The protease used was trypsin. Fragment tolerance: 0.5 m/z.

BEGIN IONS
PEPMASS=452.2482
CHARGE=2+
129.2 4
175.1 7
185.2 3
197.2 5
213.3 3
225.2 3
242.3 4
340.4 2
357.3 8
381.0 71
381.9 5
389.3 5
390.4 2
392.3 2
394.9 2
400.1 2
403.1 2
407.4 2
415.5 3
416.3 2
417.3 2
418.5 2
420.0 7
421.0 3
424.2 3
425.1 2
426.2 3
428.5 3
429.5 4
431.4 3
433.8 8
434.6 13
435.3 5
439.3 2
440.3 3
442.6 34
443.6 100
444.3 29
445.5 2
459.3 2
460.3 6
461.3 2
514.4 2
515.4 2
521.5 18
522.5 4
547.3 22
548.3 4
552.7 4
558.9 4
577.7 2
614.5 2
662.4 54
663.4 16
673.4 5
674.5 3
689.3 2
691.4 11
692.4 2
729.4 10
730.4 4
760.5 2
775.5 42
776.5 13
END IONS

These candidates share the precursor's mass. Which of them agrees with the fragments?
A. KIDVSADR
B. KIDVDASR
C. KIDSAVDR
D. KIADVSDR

It's C: KIDSAVDR. The counts of b and y ions that match are 8 for A, 7 for B, 12 for C and 7 for D.

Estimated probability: 99%
Identified fragments:
- prec-H2O²⁺, 443.6
- y6, 662.4
- y7, 775.5
- b4, 444.3
- y5, 547.3
- y6+i, 663.4
- y7+i, 776.5
- b7, 729.4
- b3, 357.3
- y1, 175.1
- y4, 460.3
- y3, 389.3
- y5+i, 548.3
- b2, 242.3
- b7+i, 730.4
- b2-NH3, 225.2
- y4+i, 461.3
- b5, 515.4
- b6, 614.5